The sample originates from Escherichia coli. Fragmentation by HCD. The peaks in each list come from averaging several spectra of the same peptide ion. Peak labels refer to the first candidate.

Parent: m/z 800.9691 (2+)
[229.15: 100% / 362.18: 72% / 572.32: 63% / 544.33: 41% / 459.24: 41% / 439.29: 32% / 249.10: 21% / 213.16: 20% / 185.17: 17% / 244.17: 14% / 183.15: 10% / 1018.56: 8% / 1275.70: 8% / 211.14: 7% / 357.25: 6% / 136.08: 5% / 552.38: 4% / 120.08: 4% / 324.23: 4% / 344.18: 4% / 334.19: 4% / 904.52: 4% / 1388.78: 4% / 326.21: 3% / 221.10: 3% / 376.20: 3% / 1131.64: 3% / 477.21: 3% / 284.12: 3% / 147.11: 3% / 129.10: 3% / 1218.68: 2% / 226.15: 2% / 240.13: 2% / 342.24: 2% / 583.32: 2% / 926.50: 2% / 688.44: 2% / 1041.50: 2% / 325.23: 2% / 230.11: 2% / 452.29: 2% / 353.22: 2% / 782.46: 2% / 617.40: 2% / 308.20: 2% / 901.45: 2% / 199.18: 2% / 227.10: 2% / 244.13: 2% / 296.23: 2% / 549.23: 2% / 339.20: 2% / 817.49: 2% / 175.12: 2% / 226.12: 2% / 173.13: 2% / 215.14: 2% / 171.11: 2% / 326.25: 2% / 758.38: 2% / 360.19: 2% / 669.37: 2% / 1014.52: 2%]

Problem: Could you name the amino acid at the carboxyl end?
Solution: K, lysine.

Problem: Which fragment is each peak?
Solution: 147.11 = y1, 244.17 = y2, 357.25 = y3, 617.40 = y5, 688.44 = y6, 817.49 = y7, 904.52 = y8, 1018.56 = y9, 1218.68 = y11, 1275.70 = y12, 1388.78 = y13, 213.16 = b2, 326.25 = b3, 129.10 = y1-H2O, 226.15 = y2-H2O, 452.29 = b5-H2O, 185.17 = a2, 120.08 = F immonium

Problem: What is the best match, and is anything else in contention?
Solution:
* VLLGSINSEAFILPK | 0.99

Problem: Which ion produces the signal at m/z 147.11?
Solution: The m/z 147.11 peak is y1, meaning the last residue (K), charge 1+.